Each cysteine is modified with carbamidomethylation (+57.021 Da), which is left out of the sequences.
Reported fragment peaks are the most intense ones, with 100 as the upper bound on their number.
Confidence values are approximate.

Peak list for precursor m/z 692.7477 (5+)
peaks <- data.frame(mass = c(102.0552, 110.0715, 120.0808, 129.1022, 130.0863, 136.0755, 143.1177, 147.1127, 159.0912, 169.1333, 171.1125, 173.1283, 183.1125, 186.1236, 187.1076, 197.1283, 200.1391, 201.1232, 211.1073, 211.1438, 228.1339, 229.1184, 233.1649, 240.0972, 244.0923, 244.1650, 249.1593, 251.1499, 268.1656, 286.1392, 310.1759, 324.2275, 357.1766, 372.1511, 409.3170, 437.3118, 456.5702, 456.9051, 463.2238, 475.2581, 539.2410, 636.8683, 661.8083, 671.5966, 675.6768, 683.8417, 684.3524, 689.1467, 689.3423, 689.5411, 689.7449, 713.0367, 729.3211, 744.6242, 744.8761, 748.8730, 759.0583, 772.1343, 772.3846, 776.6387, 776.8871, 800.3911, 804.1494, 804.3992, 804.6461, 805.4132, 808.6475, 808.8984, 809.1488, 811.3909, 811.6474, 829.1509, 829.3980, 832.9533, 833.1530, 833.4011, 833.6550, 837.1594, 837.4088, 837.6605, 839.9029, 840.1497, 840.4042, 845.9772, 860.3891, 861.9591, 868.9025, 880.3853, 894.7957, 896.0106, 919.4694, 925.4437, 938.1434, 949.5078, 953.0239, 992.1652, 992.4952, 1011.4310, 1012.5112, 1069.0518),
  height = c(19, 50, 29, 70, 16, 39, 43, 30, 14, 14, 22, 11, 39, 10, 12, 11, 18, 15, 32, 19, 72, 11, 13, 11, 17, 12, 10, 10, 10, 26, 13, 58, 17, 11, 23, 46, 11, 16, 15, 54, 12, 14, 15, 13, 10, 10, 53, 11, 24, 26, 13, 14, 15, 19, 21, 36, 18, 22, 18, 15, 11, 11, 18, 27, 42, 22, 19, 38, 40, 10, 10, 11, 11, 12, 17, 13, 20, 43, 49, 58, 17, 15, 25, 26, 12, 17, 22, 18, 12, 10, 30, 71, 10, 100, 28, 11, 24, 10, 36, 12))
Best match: LNEQYEHASIHLWDLLEGKEKPVCGTTYK isolated at M+1 (confidence 0.90)
Modifications: only the fixed ones
Theoretical neutral mass: 3457.6976 Da
Share of listed intensity explained: 40%
Bond coverage: 15 of 28
Organism: Homo sapiens
What each peak is: 147.1127 (y1+) | 310.1759 (y2+) | 729.3211 (y6+) | 925.4437 (y8+) | 463.2238 (y8++) | 684.3524 (y12++) | 456.5702 (y12+++) | 748.8730 (y13++) | 805.4132 (y14++) | 861.9591 (y15++) | 919.4694 (y16++) | 1012.5112 (y17++) | 1069.0518 (y18++) | 713.0367 (y18+++) | 894.7957 (y23+++) | 992.1652 (y25+++) | 228.1339 (b2+) | 357.1766 (b3+) | 661.8083 (b11++) | 811.3909 (b13++) | 868.9025 (b14++) | 129.1022 (y1-H2O+) | 130.0863 (y1-NH3+) | 211.1073 (b2-NH3+) | 860.3891 (b14-NH3++) | 200.1391 (a2+) | 689.1467 (prec-NH3^5) | 372.1511 (internal NEQ) | 102.0552 (imm(E)) | 110.0715 (imm(H)) | 136.0755 (imm(Y)) | 159.0912 (imm(W)) | 456.9051 (y12+++ isotope) | 689.3423 (prec-NH3^5 isotope) | 689.5411 (prec-NH3^5 2nd isotope) | 689.7449 (prec-NH3^5 3rd isotope) | 992.4952 (y25+++ isotope)

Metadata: Derived from Homo sapiens. Sample details: method: strong cation exchange fractionation; extract: strong cation exchange peptide fraction; fraction: SCX fraction X. Digest: trypsin. Fragmentation mode: HCD.